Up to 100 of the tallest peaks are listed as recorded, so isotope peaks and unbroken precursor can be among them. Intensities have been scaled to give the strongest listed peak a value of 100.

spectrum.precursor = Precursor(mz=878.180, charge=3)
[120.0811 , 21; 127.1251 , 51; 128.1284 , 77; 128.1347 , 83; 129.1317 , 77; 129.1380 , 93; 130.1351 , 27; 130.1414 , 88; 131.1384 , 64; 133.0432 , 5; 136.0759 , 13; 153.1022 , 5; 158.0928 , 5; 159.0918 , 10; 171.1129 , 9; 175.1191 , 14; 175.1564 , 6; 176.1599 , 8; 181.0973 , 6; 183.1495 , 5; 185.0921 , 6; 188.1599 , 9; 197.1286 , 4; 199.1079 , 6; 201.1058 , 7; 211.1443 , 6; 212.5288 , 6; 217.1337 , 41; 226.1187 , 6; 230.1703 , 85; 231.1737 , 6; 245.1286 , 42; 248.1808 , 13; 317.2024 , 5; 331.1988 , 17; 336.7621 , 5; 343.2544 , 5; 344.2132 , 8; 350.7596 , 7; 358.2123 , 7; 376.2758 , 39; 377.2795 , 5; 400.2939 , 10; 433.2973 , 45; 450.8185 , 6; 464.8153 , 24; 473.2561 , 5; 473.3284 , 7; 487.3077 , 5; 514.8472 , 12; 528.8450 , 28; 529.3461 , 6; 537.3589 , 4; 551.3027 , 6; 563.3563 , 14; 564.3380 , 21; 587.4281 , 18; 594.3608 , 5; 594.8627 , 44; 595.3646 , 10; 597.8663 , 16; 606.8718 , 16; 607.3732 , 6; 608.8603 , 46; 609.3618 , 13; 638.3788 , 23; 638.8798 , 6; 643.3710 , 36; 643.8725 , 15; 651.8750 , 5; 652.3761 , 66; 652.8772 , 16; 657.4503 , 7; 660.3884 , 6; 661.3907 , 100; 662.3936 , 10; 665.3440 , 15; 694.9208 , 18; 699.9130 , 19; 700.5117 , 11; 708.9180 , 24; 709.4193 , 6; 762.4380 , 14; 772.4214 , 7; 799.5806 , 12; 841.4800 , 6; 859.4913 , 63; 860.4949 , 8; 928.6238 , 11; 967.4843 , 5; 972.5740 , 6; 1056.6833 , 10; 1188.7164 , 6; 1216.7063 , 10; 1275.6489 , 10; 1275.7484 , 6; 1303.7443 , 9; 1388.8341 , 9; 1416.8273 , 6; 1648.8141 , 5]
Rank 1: [TMT6plex]-K[TMT6plex]LVEQC[Carbamidomethyl]SLPFLPTPMGK[TMT6plex] (0.99)
PTMs: a TMT 6/10/11-plex tag on the N-terminus, a TMT 6/10/11-plex tag on K1, carbamidomethylation on C6 and a TMT 6/10/11-plex tag on K17
Molecular formula: C112[13C]12H205N24[15N]3O30S2
Calculated monoisotopic mass: 2631.5101 Da
Cleavages seen: 15 of 16
Neutral mass: 2631.518 Da
Peak labels: 120.0811 [immonium F], 127.1251 [tag reporter], 128.1284 [tag reporter], 128.1347 [tag reporter], 129.1317 [tag reporter], 129.1380 [tag reporter], 130.1351 [tag reporter], 130.1414 [tag reporter], 131.1384 [tag reporter], 133.0432 [immonium C(cam)], 171.1129 [PT-CO internal], 181.0973 [PT-H2O internal], 183.1495 [LP-CO internal], 199.1079 [PT internal], 211.1443 [LP internal], 217.1337 [PF-CO internal], 230.1703 [cleaved tag], 231.1737 [cleaved tag isotope], 245.1286 [PF internal], 331.1988 [y4++], 350.7596 [b2++], 358.2123 [LPF internal], 376.2758 [y1], 377.2795 [y1 isotope], 400.2939 [b3++], 433.2973 [y2], 464.8153 [b4++], 528.8450 [b5++], 529.3461 [b5++ isotope], 564.3380 [y3], 587.4281 [b1], 608.8603 [b6++], 609.3618 [b6++ isotope], 643.3710 [b7-H2O++], 643.8725 [b7-H2O++ isotope], 652.3761 [b7++], 652.8772 [b7++ isotope], 661.3907 [y4], 662.3936 [y4 isotope], 699.9130 [b8-H2O++], 700.5117 [b2], 708.9180 [b8++], 709.4193 [b8++ isotope], 762.4380 [y5], 799.5806 [b3], 841.4800 [y6-H2O], 859.4913 [y6], 860.4949 [y6 isotope], 928.6238 [b4], 972.5740 [y7], 1056.6833 [b5], 1188.7164 [a6], 1216.7063 [b6], 1275.7484 [a7], 1303.7443 [b7], 1388.8341 [a8], 1416.8273 [b8]

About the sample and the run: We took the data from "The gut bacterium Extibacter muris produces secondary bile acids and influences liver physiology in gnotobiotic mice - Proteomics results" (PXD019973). organism=Mus musculus. Experimental condition: material: liver. Protein cleavage by trypsin. Instrument for these spectra: Q Exactive HF.